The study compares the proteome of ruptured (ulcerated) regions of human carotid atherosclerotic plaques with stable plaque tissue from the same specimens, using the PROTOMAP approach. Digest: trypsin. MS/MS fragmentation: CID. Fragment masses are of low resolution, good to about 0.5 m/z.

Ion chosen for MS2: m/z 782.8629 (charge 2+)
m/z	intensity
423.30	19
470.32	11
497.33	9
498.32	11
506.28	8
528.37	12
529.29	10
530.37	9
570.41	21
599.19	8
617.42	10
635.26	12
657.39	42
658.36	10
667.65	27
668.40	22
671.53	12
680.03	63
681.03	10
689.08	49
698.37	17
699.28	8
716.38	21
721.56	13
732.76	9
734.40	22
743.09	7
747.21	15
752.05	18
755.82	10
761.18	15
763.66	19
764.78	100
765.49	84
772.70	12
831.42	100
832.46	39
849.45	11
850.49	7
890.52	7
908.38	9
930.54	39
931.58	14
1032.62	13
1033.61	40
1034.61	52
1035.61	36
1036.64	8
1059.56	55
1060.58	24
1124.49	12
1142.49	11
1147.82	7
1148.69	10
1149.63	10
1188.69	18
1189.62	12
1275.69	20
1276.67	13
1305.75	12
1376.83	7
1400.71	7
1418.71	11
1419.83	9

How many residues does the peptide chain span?
13 residues in total.

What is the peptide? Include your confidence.
TSTSEEVC(+71.04)SFYLK
How sure: 90%

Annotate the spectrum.
423.30 -> y3; 506.28 -> b5; 570.41 -> y4; 635.26 -> b6; 657.39 -> y5; 658.36 -> y5 13C; 680.03 -> y11-18^2; 689.08 -> y11^2; 716.38 -> b7-18; 734.40 -> b7; 831.42 -> y6; 832.46 -> y6 13C; 890.52 -> b8-18; 908.38 -> b8; 930.54 -> y7; 931.58 -> y7 13C; 1059.56 -> y8; 1060.58 -> y8 13C; 1124.49 -> b10-18; 1142.49 -> b10; 1188.69 -> y9; 1189.62 -> y9 13C; 1275.69 -> y10; 1276.67 -> y10 13C; 1376.83 -> y11; 1400.71 -> b12-18; 1418.71 -> b12; 1419.83 -> b12 13C